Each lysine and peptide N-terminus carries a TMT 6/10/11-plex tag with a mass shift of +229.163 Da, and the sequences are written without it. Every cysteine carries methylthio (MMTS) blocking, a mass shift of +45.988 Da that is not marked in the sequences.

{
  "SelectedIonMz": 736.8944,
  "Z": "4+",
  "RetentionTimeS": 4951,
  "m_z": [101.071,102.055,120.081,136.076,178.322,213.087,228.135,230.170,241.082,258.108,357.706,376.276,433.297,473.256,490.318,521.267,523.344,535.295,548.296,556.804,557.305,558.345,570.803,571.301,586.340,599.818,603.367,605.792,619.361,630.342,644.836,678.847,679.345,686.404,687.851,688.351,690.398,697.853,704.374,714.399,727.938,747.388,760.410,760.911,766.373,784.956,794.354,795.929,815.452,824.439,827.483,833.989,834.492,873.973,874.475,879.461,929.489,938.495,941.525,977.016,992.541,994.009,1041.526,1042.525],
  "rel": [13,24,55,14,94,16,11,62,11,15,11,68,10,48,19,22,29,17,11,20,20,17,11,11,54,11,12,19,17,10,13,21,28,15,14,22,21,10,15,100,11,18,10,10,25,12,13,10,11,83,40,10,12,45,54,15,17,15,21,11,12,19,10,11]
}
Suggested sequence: ENLQLNQEVGAIREELLY(+79.97)FK
Est. probability: 0.99
Competing matches: none
Modifications: phosphorylation on Y18
Chemical formula: C124[13C]8H213N30[15N]2O41P
Calculated monoisotopic mass: 2943.5513 Da
Precursor error: -0.9 ppm
Intensity explained: 61%
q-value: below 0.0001
Protein's organism: Mus musculus
Order taken from the database: E1-N2, I12-E15
Fragment matches:
376.276 y1
523.344 y2
766.373 y3
879.461 y4
992.541 y5
760.410 y9 2+
795.929 y10 2+
824.439 y11 2+
873.973 y12 2+
938.495 y13 2+
473.256 b2
586.340 b3
714.399 b4
827.483 b5
941.525 b6
977.016 b15 2+
929.489 y13-H2O 2+
994.009 y14-NH3 2+
558.345 a3
686.404 a4
228.135 internal NL
258.108 internal QE
101.071 imm(Q)
102.055 imm(E)
120.081 imm(F)
136.076 imm(Y)
230.170 tag ion
760.911 y9 2+ 13C
874.475 y12 2+ 13C

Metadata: The sample was prepared from Mus musculus. Sample details: strain: C57BL/6J; material: quadriceps muscle; extract: TiO2 phosphopeptide enrichment (acetyl-lysine flow-through); sex: female; mixed groups: young, aged, aged + Corylin, pooled reference. Digest: trypsin. The measurements were made on Orbitrap Fusion Lumos.